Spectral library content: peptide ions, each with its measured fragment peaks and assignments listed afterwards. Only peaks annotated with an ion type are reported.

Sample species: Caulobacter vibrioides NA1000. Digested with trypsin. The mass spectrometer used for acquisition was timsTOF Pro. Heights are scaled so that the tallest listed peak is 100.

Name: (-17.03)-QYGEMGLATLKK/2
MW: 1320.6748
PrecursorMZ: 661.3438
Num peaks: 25
275.103 12 b2
275.207 13 y2
302.152 6 int. MGL
318.111 10 int. GEM
350.132 5 int. YGE
388.295 10 y3
461.167 44 b4
471.324 6 y4-H2O
489.343 33 y4
495.782 6 y9^2
515.292 5 y10-H2O^2
542.366 14 y5-H2O
560.374 31 y5
574.194 10 b5-H2O
592.207 20 b5
605.831 5 y11^2
631.216 14 b6-H2O
649.227 48 b6
652.338 9 precursor-H2O^2
673.459 49 y6
730.481 100 y7
762.306 10 b7
861.522 80 y8
990.569 5 y9
1047.590 48 y10
Match probability: 99%

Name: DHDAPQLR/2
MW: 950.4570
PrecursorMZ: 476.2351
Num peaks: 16
225.095 5 a2
235.079 9 b2-H2O
253.093 10 b2
340.128 4 a3
350.103 9 b3-H2O
368.121 20 b3
418.729 7 y7^2
439.149 4 b4
467.226 16 precursor-H2O^2
496.290 4 y4-NH3
513.314 43 y4
584.352 46 y5
664.261 4 b6
699.375 100 y6
836.442 3 y7
951.468 47 precursor
Match probability: 99%

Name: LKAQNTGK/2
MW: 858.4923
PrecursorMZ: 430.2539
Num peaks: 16
204.132 6 y2
225.159 4 b2-NH3
305.178 7 y3
365.198 6 y7-NH3^2
402.201 2 y4-NH3
419.224 24 y4
442.240 3 int. KAQN
529.273 2 y5-H2O
530.263 5 y5-NH3
547.289 20 y5
600.300 6 y6-H2O
601.298 8 y6-NH3
618.317 100 y6
696.358 4 b7-NH3
729.384 5 y7-NH3
746.413 37 y7
Match probability: 99%

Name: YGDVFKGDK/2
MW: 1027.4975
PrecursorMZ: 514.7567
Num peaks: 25
272.123 4 int. GDV
276.172 4 int. FK
301.151 2 y3-H2O
319.160 15 y3
336.118 26 b3
407.192 9 a4
419.194 5 int. GDVF
429.246 1 y4-H2O
435.188 2 b4
447.257 15 y4
554.259 3 a5
576.312 4 y5-H2O
582.256 2 b5
594.325 42 y5
675.386 1 y6-H2O
676.365 1 y6-NH3
693.393 12 y6
790.408 2 y7-H2O
791.393 2 y7-NH3
808.419 36 y7
847.428 7 y8-H2O
865.377 2 b8-NH3
865.443 75 y8
882.404 5 b8
1028.505 100 precursor
Match probability: 99%

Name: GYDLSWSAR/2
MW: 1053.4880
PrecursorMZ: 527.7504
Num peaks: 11
246.158 4 y2
333.187 7 y3
336.120 33 b3
449.205 5 b4
502.248 3 y4-NH3
519.269 65 y4
606.298 100 y5
704.307 3 b6-H2O
719.384 60 y6
816.410 11 y7-H2O
834.410 88 y7
Match probability: 99%